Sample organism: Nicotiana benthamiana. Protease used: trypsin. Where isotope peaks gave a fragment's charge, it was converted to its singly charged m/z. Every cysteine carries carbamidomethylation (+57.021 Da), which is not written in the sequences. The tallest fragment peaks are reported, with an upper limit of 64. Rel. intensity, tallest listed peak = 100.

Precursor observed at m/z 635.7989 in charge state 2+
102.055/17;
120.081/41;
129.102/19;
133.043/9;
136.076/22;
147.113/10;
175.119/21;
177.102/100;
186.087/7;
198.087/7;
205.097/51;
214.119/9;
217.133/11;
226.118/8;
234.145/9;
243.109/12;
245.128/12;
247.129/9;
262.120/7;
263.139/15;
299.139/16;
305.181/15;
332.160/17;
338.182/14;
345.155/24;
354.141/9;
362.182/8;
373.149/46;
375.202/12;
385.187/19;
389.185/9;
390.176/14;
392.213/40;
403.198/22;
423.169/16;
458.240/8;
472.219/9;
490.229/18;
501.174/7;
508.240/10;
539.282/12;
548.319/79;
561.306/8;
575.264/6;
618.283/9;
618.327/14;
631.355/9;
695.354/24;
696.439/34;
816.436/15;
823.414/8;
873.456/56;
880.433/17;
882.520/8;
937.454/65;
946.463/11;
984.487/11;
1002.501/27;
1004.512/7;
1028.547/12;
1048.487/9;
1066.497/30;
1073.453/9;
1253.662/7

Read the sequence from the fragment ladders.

Taking the precursor at m/z 635.7989 with its charge of 2+, we get a neutral mass of 1269.583 Da.

Start at 19.018 (water plus a proton) and follow the y series from the C-terminus:
y1 175.119: +156.101 = R
y2 338.182: +163.063 = Y
y4 548.319: +210.137 = a gap that fits L/I + P (order open)
y5 695.354: +147.035 = M(+15.99)
y6 823.414: +128.060 = Q
y7 880.433: +57.019 = G
y8 937.454: +57.021 = G
y9 1066.497: +129.043 = E
From the last y ion to the intact peptide (MH+): 204.09 = a gap that fits F + G (order open)

These steps get as far as (204.09 Da)EGGQM(+15.99)(210.137 Da)YR, leaving the gaps open.

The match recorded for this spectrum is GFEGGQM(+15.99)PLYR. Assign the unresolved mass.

The gap of 204.09 is GF, calculated 204.090.
The gap of 210.137 is PL, calculated 210.137.
Calculated mass 1269.581 Da; observed 1269.583 Da.

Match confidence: confident, 99%
Assigned peaks:
102.055  E immonium
120.081  F immonium
136.076  Y immonium
175.119  y1
177.102  a2
186.087  int. GQ
205.097  b2
243.109  int. GGQ
338.182  y2
373.149  b4-18
548.319  y4
631.355  y5-64
695.354  y5
816.436  y7-64
823.414  y6
873.456  y8-64
880.433  y7
937.454  y8
1002.501  y9-64
1048.487  y9-18
1066.497  y9